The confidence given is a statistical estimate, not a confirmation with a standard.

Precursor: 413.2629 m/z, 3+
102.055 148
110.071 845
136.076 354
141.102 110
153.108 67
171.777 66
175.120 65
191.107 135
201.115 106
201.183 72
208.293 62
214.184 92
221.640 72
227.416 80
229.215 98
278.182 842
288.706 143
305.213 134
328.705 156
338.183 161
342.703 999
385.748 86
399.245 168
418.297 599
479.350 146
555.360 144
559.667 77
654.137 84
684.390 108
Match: [+304.2054]-LHQLVPAR
Confidence: favoured, 80%
Runners-up: something unlisted (outside chance, 20%)
Labelled peaks: 175.120: y1, 221.640: y4(2+), 418.297: b1, 555.360: b2, 278.182: b2(2+), 110.071: H immonium, 305.213: intact tag

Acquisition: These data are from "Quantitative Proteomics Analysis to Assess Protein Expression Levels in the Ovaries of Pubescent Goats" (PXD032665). Sample species: Capra hircus. Recorded for this sample: strain: Anhui white goat; material: ovary; itraq mix: prepubertal and pubertal ovaries. The protease here was trypsin. Instrument: Q Exactive HF.